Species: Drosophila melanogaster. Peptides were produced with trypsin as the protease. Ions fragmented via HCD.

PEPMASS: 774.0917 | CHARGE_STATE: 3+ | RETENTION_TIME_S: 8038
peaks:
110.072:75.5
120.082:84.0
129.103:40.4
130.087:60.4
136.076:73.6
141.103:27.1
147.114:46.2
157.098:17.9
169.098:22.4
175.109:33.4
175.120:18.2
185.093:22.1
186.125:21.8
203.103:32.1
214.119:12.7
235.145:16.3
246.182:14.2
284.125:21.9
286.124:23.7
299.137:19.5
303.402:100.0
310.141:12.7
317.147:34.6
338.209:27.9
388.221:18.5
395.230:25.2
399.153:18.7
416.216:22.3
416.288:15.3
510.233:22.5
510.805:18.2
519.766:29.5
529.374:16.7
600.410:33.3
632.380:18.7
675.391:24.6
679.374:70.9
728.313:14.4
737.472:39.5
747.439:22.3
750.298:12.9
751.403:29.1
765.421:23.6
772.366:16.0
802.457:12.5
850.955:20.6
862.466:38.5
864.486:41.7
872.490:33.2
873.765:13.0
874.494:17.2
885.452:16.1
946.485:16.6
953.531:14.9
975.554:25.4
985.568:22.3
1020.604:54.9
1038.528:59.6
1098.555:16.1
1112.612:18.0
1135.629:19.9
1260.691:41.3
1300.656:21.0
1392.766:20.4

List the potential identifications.
TTNVLYVHGSIDPWHALGLVK (confident, 99%)

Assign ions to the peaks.
immonium H 110.072
immonium Y 136.076
y1-NH3+ 130.087
y9+ 1020.604
y1+ 147.114
y1-H2O+ 129.103
y7+ 737.472
b3+ 317.147
a2+ 175.109
y6+ 600.410
b2+ 203.103
y14++ 765.421
b4+ 416.216
b2-H2O+ 185.093
b12+ 1300.656
y13+ 1392.766
y10+ 1135.629
b3-H2O+ 299.137
a4+ 388.221
y9++ 510.805
y5+ 529.374
y4+ 416.288
y2+ 246.182

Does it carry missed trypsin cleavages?
No.